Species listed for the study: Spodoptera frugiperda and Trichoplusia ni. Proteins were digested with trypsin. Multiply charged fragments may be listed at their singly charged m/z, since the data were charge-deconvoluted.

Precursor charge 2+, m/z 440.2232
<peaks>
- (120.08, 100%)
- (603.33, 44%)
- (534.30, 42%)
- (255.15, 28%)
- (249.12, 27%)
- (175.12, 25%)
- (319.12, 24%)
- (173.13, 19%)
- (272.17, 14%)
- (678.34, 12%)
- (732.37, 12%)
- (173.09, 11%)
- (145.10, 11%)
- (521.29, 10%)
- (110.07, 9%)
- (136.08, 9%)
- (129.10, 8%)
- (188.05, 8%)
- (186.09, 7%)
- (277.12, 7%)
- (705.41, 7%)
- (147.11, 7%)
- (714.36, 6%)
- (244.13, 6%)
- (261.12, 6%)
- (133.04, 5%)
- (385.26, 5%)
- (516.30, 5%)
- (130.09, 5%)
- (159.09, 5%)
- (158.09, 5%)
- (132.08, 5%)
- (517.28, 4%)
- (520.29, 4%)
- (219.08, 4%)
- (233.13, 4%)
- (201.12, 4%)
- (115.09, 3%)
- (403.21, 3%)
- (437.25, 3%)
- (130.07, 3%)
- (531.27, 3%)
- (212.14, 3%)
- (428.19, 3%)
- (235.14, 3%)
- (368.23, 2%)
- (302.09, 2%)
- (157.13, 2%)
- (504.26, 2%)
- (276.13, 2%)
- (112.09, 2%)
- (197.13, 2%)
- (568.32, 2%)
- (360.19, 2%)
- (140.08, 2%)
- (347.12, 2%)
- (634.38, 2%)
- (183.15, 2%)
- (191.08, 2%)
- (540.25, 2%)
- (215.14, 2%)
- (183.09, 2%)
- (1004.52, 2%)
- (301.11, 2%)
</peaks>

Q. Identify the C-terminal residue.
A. Arginine [R].

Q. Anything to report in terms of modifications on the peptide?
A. Negative.

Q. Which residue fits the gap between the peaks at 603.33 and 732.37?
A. The separation is 129.04, consistent with glutamate (E) at residue mass 129.04.

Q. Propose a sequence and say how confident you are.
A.
1. FESMLPR (99%)

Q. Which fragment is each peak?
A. 112.09: Imm-R-NH3 | 120.08: Imm-F | 158.09: y1-NH3 | 175.12: y1 | 191.08: internal SM-CO | 219.08: internal SM | 249.12: a2 | 255.15: y2-NH3 | 272.17: y2 | 277.12: b2 | 368.23: y3-NH3 | 385.26: y3 | 516.30: y4 | 603.33: y5 | 714.36: y6-H2O | 732.37: y6

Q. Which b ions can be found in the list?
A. b2.

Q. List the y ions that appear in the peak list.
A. y1, y2, y3, y4, y5 and y6.

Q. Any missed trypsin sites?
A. None were missed.

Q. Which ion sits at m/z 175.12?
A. The signal at m/z 175.12 corresponds to y1, namely the last residue (R), charge 1+.